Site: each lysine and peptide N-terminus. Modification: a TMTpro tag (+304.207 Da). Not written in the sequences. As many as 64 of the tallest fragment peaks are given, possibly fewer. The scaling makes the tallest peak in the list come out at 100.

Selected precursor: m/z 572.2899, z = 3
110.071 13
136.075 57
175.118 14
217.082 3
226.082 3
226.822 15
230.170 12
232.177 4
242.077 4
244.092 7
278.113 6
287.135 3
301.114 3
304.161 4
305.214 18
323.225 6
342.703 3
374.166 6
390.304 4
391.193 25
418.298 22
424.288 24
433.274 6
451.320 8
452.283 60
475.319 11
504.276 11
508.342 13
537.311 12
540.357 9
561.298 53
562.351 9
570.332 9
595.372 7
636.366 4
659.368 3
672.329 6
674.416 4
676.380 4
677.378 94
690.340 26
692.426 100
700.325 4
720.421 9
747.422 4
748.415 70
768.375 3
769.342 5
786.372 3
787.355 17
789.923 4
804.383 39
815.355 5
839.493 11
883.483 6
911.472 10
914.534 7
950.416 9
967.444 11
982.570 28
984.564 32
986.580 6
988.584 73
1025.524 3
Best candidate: IGSDAYNQ[+0.9840]GLSER
ID confidence: very high
Could also be: n/a
PTMs: deamidation on Q8
Precursor mass error: -0.9 ppm
Explained intensity: 53%
Bond coverage: 12 of 12
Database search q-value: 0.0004
Precursor neutral mass: 1713.848 Da
Stretches of unproven order: none
Explained peaks:
imm(Y): 136.08
y1: 175.12
int SE: 217.08
int NQ[+0.9840]: 244.09
int YN: 278.11
y2-NH3: 287.14
int NQ[+0.9840]G: 301.11
y2: 304.16
intact tag: 305.21
y3-NH3: 374.17
a1: 390.30
y3: 391.19
b1: 418.30
b2: 475.32
y4: 504.28
y5: 561.30
b3: 562.35
b4-H2O: 659.37
y6-H2O: 672.33
b4: 677.38
y6: 690.34
a5: 720.42
b5: 748.42
y7-H2O: 786.37
y7-NH3: 787.36
y7: 804.38
a6: 883.48
b6: 911.47
y8-NH3: 950.42
y8: 967.44
b7: 1025.52

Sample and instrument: Proteins were proteolysed with trypsin. What were the spectra measured on? Orbitrap Fusion Lumos.